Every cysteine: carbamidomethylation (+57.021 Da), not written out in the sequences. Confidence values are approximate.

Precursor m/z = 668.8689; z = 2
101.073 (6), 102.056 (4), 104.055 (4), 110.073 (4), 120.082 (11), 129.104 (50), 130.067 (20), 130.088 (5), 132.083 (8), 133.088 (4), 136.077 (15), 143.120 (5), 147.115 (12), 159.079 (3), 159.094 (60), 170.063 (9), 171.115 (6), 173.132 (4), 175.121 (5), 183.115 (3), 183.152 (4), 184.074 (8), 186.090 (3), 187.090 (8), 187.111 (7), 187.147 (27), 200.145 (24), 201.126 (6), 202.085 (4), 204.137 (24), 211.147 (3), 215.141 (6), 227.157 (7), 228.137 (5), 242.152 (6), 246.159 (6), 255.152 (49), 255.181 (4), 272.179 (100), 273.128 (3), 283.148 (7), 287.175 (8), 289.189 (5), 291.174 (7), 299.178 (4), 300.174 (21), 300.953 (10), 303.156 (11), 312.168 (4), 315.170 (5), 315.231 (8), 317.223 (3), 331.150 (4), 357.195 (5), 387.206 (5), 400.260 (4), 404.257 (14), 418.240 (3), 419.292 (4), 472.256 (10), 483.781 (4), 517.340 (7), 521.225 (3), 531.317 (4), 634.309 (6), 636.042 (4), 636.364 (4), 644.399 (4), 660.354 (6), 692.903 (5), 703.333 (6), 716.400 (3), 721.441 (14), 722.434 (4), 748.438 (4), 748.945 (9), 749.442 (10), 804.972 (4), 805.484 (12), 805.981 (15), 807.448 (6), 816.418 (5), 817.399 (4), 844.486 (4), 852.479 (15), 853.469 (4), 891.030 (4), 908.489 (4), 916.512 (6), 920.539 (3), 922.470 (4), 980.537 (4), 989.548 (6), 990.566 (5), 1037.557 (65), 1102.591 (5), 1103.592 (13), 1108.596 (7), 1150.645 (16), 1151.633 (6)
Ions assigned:
| m/z | ion |
|---|---|
| 204.137 | y2 +KG |
| 317.223 | y3 +I |
| 404.257 | y4 +S |
| 517.340 | y5 +L |
| 721.441 | y7 +GF |
| 852.479 | y8 +M |
| 980.537 | y9 +Q |
| 1037.557 | y10 +G |
| 1150.645 | y11 +L |
| 300.174 | b2 +WL |
| 357.195 | b3 +G |
| 187.111 | y2-NH3 |
| 272.179 | a2 |
| 660.354 | precursor-NH3²⁺ |
| 101.073 | imm. Q |
| 104.055 | imm. M |
| 120.082 | imm. F |
| 159.094 | imm. W |
Ranked matches:
1. WLGQMGFLSIKG (high, 99%)
Modifications: none
Chemical formula: C63H97N15O15S
Monoisotopic mass: 1335.7009 Da
Precursor mass error: +16.7 ppm
Explained intensity: 38%
Cleavages seen: 9 of 11
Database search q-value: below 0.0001
Protein match: Dephospho-CoA kinase (coaE, A0AAW8R8W3)
Residues: 192-203
Organism: Carnobacterium divergens

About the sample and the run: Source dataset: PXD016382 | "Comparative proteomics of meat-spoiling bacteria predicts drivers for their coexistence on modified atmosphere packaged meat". The proteins underwent trypsin digestion. Precursors were fragmented using HCD; instrument: Q Exactive HF-X.